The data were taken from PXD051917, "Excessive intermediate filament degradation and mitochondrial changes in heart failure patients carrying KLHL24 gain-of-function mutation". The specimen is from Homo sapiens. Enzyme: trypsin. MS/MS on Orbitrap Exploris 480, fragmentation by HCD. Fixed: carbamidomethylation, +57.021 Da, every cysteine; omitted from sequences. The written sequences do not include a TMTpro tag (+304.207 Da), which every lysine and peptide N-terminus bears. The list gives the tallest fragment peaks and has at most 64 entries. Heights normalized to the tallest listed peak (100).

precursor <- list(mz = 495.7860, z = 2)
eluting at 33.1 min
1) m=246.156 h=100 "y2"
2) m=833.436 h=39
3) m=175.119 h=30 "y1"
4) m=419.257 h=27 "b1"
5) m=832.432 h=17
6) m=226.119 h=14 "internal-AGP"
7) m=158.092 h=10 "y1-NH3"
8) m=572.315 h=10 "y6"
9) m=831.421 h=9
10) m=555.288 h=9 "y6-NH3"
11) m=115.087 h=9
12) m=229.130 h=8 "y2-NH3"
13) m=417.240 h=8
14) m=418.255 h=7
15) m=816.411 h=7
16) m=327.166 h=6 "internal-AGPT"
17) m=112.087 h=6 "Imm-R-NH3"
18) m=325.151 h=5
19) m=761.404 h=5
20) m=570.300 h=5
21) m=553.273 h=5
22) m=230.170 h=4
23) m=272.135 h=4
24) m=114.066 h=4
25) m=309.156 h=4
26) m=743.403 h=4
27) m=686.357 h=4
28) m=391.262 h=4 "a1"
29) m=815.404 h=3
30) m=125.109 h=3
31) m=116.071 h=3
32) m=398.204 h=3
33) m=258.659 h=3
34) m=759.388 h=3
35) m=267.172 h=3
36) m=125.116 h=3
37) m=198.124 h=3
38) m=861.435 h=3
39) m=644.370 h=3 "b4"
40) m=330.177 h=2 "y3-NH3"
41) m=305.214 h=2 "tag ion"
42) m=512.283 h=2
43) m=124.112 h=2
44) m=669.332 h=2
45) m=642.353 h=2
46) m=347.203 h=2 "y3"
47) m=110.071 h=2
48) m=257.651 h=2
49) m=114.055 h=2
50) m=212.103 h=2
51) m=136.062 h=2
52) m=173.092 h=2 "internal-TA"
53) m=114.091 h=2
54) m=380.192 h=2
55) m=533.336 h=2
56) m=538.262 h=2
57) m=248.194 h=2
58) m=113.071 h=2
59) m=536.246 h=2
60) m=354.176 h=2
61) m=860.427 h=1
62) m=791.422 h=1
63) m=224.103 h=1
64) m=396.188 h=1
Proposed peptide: NAGPTAR [favoured, 80%]; else another sequence or form [outside chance, 20%]